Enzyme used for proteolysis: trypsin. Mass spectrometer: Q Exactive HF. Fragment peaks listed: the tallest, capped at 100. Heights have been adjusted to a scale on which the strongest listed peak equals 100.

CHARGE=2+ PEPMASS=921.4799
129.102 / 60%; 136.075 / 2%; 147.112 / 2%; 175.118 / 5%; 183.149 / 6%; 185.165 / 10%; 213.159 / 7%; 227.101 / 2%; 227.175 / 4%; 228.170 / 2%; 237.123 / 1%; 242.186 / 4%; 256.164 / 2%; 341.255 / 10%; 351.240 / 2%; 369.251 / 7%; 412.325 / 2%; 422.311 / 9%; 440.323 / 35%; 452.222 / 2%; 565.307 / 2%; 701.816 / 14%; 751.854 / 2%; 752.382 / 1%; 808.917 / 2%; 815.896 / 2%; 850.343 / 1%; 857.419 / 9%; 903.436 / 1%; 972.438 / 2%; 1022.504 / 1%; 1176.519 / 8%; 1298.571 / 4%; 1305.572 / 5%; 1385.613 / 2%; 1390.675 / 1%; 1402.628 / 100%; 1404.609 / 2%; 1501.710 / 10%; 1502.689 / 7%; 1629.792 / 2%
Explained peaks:
- Imm-Y, 136.075
- y1, 175.118
- a2, 185.165
- b2, 213.159
- internal-PE, 227.101
- internal-KV, 228.170
- internal-IK, 242.186
- b3, 341.255
- a4, 412.325
- b4-H2O, 422.311
- b4, 440.323
- y3, 452.222
- y4, 565.307
- y11^2, 701.816
- y6, 857.419
- y7, 972.438
- y9, 1176.519
- y10, 1305.572
- y11-NH3, 1385.613
- y11, 1402.628
- y12, 1501.710
- y13, 1629.792
Top hit: VIKVPEGFDYELYNR
P(correct): 99%
Mods: none
Elemental formula: C86H128N20O25
Monoisotopic mass: 1840.9359 Da
Backbone bonds with an ion: 10 of 14
Order not shown by the fragments: V1-I2, G7-F8, Y10-E11, Y13-N14